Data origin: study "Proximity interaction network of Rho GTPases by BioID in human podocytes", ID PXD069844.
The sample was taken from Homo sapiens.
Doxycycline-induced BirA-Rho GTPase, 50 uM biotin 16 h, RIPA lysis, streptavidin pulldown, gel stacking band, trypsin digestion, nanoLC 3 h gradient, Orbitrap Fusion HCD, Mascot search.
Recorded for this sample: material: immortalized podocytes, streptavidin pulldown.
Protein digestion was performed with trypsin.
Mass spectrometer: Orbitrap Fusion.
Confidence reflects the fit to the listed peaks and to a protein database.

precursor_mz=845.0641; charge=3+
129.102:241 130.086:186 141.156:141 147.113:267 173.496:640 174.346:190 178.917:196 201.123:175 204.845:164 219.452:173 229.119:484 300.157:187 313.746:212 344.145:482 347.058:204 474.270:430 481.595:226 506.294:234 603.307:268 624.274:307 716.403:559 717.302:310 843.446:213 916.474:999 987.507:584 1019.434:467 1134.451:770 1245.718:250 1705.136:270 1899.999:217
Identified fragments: 147.113 is y1; 474.270 is y6; 603.307 is y7; 716.403 is y8; 916.474 is y10; 987.507 is y11; 1019.434 is b9; 1134.451 is b10; 624.274 is b11^2+; 717.302 is b13^2+; 129.102 is y1-H2O; 130.086 is y1-NH3; 201.123 is y2-NH3; 229.119 is internal DI; 300.157 is internal LDA; 344.145 is internal DDI
Rank 1: [Formyl]-SEDSTKDDIDLDALAAEIEGAGAAK
How sure: 0.20
Competing matches: S[Formyl]EDSTKDDIDLDALAAEIEGAGAAK, 0.05; SEDS[Formyl]TKDDIDLDALAAEIEGAGAAK, 0.05
Positional isomers that this scan does not fully resolve.